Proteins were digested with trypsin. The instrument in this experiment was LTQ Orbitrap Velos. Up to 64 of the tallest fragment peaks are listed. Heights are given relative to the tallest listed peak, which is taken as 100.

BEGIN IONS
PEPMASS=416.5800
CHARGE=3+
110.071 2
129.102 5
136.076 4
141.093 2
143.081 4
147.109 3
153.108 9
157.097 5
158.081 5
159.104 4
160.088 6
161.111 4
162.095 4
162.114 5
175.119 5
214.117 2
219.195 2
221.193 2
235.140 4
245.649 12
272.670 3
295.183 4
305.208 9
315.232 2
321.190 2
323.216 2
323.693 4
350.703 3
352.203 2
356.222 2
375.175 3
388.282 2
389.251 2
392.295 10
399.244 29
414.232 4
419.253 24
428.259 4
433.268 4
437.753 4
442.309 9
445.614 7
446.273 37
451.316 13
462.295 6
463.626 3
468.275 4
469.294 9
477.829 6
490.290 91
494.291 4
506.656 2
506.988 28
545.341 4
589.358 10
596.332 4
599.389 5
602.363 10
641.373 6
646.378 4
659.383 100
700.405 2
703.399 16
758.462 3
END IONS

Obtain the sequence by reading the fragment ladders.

Precursor: m/z 416.5800; charge: 3+; neutral mass: 1246.718 Da.

y ions in order from the C-terminus, measured from water plus a proton (19.018):
y1 175.119: +156.101 = R
y3 389.251: +214.132 = a gap that fits L/I + T (order open)
y4 446.273: +57.022 = G
y5 545.341: +99.068 = V
y6 602.363: +57.022 = G
y7 659.383: +57.020 = G
y8 758.462: +99.079 = V
Whole peptide (MH+) minus the last y ion: 489.26 = a gap, left open

The b ladder begins at 1.007 (a proton) and is read from the N-terminus:
b1 419.253: +418.246 = N with the terminal +304.21
b2 490.290: +71.037 = A
b3 589.358: +99.068 = V
b4 646.378: +57.020 = G
b5 703.399: +57.021 = G

Sequence with mass gaps: (itraq8)-NAVGGVG<214.132>R.

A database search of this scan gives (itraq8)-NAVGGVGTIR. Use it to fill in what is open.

- TI: calculated 214.132, observed 214.132
The whole peptide comes to 1246.730 Da, against 1246.718 measured.

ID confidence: secure, 99%
Fragment assignments: [(659.38, "y7"), (490.29, "b2"), (446.27, "y4"), (419.25, "b1"), (703.40, "b5"), (589.36, "b3"), (602.36, "y6"), (462.30, "a2"), (641.37, "y7-H2O"), (157.10, "internal-VG"), (175.12, "y1"), (129.10, "internal-VG-CO"), (545.34, "y5"), (646.38, "b4"), (428.26, "y4-H2O"), (758.46, "y8"), (389.25, "y3"), (321.19, "y7-H2O²⁺"), (214.12, "internal-VGG")]